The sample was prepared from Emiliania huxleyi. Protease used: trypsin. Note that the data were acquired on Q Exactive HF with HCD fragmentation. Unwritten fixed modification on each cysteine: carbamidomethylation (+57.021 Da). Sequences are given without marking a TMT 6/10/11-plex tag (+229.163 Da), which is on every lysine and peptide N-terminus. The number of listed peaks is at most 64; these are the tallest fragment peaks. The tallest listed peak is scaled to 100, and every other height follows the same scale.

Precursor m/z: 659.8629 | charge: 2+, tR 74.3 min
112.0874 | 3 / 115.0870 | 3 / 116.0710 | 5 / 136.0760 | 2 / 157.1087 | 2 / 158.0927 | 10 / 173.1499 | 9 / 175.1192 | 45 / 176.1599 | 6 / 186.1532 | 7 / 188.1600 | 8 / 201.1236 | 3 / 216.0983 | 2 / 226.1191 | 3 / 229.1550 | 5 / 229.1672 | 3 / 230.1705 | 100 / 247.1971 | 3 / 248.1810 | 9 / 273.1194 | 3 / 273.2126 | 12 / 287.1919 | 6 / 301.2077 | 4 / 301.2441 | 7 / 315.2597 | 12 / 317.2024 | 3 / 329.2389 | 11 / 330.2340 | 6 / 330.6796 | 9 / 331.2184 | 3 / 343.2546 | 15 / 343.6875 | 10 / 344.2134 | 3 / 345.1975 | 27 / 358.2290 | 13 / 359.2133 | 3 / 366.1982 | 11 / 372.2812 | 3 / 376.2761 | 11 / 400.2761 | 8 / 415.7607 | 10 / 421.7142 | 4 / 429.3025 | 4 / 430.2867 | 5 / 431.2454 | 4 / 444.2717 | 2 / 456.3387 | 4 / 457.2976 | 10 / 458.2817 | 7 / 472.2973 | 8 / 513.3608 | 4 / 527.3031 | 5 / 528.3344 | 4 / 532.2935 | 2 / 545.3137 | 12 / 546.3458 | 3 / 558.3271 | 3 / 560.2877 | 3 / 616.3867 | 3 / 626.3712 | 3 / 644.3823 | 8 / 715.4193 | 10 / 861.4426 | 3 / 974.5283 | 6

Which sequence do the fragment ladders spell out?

With a charge of 2+, the precursor at m/z 659.8629 amounts to 1317.711 Da as a neutral molecule.

The y series is read from the C-terminus and starts from water plus a proton (19.018):
y1 175.1192: +156.1014 = R
y? 861.4426: +686.3234 = residues left unassigned
y? 974.5283: +113.0857 = L/I
Intact peptide (MH+) less the final y ion: 344.19 = D with the terminal +229.16

b ions read from the N-terminal end; the starting point is a proton (1.007):
b1 345.1975: +344.1902 = D with the terminal +229.16
b2 458.2817: +113.0842 = L/I
b3 545.3137: +87.0320 = S
b4 644.3823: +99.0686 = V
b5 715.4193: +71.0370 = A

Between the cleavages of b 715.4193 and y 175.1192, by the precursor mass: 429.19 = residues left unassigned

That gives DLSVA[429.19 Da]R; these steps do not settle the rest. Each L may be isoleucine.

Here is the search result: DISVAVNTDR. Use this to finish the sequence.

429.19 Da is VNTD, whose residues add up to 429.186.
Total: 1317.709 Da calculated, 1317.711 Da from the precursor.

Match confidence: near certain
Peak identities:
immonium R-NH3 112.0874
y1-H2O 157.1087
y1-NH3 158.0927
y1 175.1192
whole tag 230.1705
y2-NH3 273.1194
a1 317.2024
b1 345.1975
a2 430.2867
b2 458.2817
b3-H2O 527.3031
b3 545.3137
a4 616.3867
b4-H2O 626.3712
b4 644.3823
b5 715.4193
y8 861.4426
y9 974.5283